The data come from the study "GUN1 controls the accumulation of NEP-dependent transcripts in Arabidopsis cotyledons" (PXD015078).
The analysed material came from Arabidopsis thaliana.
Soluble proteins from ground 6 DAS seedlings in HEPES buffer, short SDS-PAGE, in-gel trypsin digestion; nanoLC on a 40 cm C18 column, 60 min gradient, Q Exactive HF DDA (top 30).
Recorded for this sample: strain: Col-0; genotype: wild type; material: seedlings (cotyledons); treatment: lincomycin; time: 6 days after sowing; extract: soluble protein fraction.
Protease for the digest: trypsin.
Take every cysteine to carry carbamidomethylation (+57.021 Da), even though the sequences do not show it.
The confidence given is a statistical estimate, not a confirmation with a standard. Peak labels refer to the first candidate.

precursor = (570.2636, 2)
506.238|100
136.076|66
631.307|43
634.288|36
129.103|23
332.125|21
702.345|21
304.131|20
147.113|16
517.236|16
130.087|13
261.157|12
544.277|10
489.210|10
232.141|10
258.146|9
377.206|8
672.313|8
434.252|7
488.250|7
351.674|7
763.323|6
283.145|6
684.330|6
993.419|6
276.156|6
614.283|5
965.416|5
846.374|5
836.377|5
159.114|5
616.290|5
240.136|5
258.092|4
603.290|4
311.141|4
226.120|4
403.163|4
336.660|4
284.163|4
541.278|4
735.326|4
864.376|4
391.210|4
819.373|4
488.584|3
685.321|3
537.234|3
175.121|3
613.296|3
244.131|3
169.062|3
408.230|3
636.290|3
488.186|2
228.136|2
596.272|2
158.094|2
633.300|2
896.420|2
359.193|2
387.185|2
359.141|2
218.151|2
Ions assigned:
147.113  y1 +K
276.156  y2 +E
377.206  y3 +T
537.234  y4 +C
634.288  y5 +P
391.210  b3 +RAY
506.238  b4 +D
603.290  b5 +P
763.323  b6 +C
864.376  b7 +T
993.419  b8 +E
129.103  y1-H2O
130.087  y1-NH3
258.146  y2-H2O
359.193  y3-H2O
965.416  y8-H2O
489.210  b4-NH3
735.326  a6
836.377  a7
258.092  PC internal
359.141  PCT internal
488.186  PCTE internal
136.076  imm Y
Possible sequences: {"RAYDPCTEK": 0.99}
Mods: only the fixed ones
Error: +4.3 ppm
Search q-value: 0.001
Observed mass: 1138.513 Da
Cleavage: one end was not made by the enzyme
Stretches of unproven order: R1-Y3